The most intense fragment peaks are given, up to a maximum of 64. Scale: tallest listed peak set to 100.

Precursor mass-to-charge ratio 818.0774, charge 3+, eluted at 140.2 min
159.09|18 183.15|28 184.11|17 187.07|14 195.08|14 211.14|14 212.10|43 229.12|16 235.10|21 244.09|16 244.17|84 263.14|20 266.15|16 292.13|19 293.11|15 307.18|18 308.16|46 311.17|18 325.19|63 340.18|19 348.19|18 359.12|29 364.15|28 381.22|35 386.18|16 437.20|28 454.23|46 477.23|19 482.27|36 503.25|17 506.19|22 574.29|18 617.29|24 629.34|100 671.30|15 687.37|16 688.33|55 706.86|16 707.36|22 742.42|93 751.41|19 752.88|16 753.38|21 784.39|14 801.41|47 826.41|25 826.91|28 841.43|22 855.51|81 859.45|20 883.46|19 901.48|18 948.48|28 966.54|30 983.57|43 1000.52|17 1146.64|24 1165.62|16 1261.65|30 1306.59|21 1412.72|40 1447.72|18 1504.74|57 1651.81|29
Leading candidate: NPIEYALFGGEDYQLLFTHPK
Posterior probability: 98%
Next best: -
Modified residues: none; Calculated monoisotopic mass: 2451.2111 Da; Mass error: -0.3 ppm; Explained intensity: 81%; Bonds covered: 17 of 20; From protein: Thiamine-monophosphate kinase (thiL, O67883); Protein positions: 250-270; Neutral mass: 2451.210 Da; Order not shown by the fragments: N1-P2, G10-E11, P20-K21
Annotated peaks: 244.17 = y(2) | 381.22 = y(3) | 482.27 = y(4) | 629.34 = y(5) | 742.42 = y(6) | 855.51 = y(7) | 983.57 = y(8) | 1146.64 = y(9) | 1261.65 = y(10) | 1447.72 = y(12) | 1504.74 = y(13) | 752.88 = y(13)++ | 1651.81 = y(14) | 826.41 = y(14)++ | 212.10 = b(2) | 325.19 = b(3) | 454.23 = b(4) | 617.29 = b(5) | 688.33 = b(6) | 801.41 = b(7) | 948.48 = b(8) | 1306.59 = b(12) | 966.54 = y(8)-NH3 | 195.08 = b(2)-NH3 | 307.18 = b(3)-H2O | 308.16 = b(3)-NH3 | 437.20 = b(4)-NH3 | 671.30 = b(6)-NH3 | 784.39 = b(7)-NH3 | 184.11 = a(2) | 183.15 = PI-CO internal | 187.07 = GE internal | 211.14 = PI internal | 244.09 = GGE internal | 292.13 = YQ internal | 293.11 = EY internal | 340.18 = PIE internal | 348.19 = YAL internal | 359.12 = GGED internal | 364.15 = EYA internal | 386.18 = FTH internal | 477.23 = IEYA internal | 574.29 = PIEYA internal | 687.37 = PIEYAL internal | 753.38 = y(13)++ M+1 | 826.91 = y(14)++ M+1

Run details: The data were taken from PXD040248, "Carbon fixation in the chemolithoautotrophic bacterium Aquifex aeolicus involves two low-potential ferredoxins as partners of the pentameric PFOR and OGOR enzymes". Sample organism: Aquifex aeolicus. Protease used: trypsin. Run on Q Exactive, fragmented with HCD.